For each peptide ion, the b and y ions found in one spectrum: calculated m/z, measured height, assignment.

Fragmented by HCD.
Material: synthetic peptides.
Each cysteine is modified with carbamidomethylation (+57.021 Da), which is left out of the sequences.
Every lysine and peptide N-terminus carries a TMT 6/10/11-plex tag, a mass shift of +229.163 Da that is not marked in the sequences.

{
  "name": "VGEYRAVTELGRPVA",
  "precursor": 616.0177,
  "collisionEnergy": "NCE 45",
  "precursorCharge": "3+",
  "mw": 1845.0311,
  "ms2": {"189.123": [9, "y2+"],"286.176": [34, "y3+"],"329.239": [29, "b1+"],"386.260": [30, "b2+"],"417.737": [21, "b5++"],"442.277": [6, "y4+"],"453.256": [5, "b6++"],"499.299": [15, "y5+"],"502.790": [6, "b7++"],"515.303": [100, "b3+"],"553.314": [14, "b8++"],"584.844": [2, "y11++"],"612.383": [30, "y6+"],"617.835": [49, "b9++"],"666.375": [16, "y12++"],"674.377": [9, "b10++"],"678.366": [20, "b4+"],"702.888": [17, "b11++"],"741.425": [14, "y7+"],"759.407": [6, "y14++"],"834.467": [2, "b5+"],"842.473": [32, "y8+"],"941.541": [14, "y9+"],"1004.573": [2, "b7+"],"1012.579": [15, "y10+"],"1234.663": [2, "b9+"],"1404.768": [2, "b11+"]}
}

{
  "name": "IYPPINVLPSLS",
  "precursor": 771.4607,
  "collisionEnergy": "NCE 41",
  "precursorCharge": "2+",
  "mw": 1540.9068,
  "ms2": {"219.134": [5, "y2+"],"306.166": [3, "y3+"],"343.254": [29, "b1+"],"403.219": [13, "y4+"],"506.318": [100, "b2+"],"516.303": [1, "y5+"],"603.370": [12, "b3+"],"813.507": [28, "b5+"],"927.550": [55, "b6+"],"1026.619": [11, "b7+"],"1139.703": [2, "b8+"]}
}

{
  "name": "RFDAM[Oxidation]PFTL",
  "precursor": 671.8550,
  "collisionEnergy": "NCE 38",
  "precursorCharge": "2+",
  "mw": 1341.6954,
  "ms2": {"132.102": [13, "y1+"],"233.150": [53, "y2+"],"360.206": [40, "b4++"],"380.218": [5, "y3+"],"386.271": [12, "b1+"],"433.723": [100, "b5++"],"477.271": [24, "y4+"],"482.250": [39, "b6++"],"555.784": [42, "b7++"],"606.308": [9, "b8++"],"648.367": [53, "b3+"],"719.404": [35, "b4+"],"866.439": [33, "b5+"],"1110.560": [4, "b7+"]}
}

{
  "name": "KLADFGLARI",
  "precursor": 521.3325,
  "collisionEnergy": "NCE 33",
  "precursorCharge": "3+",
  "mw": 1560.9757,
  "ms2": {"132.102": [3, "y1+"],"288.203": [1, "y2+"],"294.218": [12, "b1++"],"350.760": [14, "b2++"],"359.240": [1, "y3+"],"386.278": [16, "b3++"],"443.792": [100, "b4++"],"472.324": [1, "y4+"],"517.326": [8, "b5++"],"529.346": [5, "y5+"],"545.837": [28, "b6++"],"602.379": [24, "b7++"],"637.897": [14, "b8++"],"676.414": [29, "y6+"],"791.441": [5, "y7+"],"862.478": [4, "y8+"],"975.562": [2, "y9+"]}
}

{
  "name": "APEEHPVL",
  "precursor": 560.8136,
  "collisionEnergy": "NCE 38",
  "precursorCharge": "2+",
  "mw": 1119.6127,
  "ms2": {"231.170": [13, "y2+"],"301.207": [36, "b1+"],"328.223": [33, "y3+"],"397.206": [85, "b5++"],"398.260": [2, "b2+"],"445.732": [16, "b6++"],"465.282": [1, "y4+"],"495.266": [8, "b7++"],"527.303": [25, "b3+"],"656.345": [100, "b4+"],"793.404": [44, "b5+"],"820.420": [1, "y7+"]}
}

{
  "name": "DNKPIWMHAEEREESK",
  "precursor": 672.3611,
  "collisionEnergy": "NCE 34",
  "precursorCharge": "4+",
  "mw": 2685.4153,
  "ms2": {"345.197": [84, "b1+"],"376.276": [77, "y1+"],"408.753": [59, "b3++"],"439.251": [36, "y5++"],"448.563": [6, "y9+++"],"457.279": [15, "b4++"],"459.240": [17, "b2+"],"463.308": [43, "y2+"],"494.276": [6, "b8+++"],"503.772": [100, "y6++"],"513.821": [84, "b5++"],"517.955": [9, "b9+++"],"560.969": [9, "b10+++"],"568.293": [12, "y7++"],"592.350": [26, "y3+"],"603.812": [27, "y8++"],"603.983": [6, "b11+++"],"606.861": [92, "b6++"],"721.393": [34, "y4+"],"737.862": [24, "y10++"],"740.910": [24, "b8++"],"742.046": [10, "b14+++"],"743.401": [12, "y14+++"],"776.429": [17, "b9++"],"781.416": [54, "y15+++"],"830.901": [32, "y11++"],"840.950": [15, "b10++"],"935.970": [35, "y13++"]}
}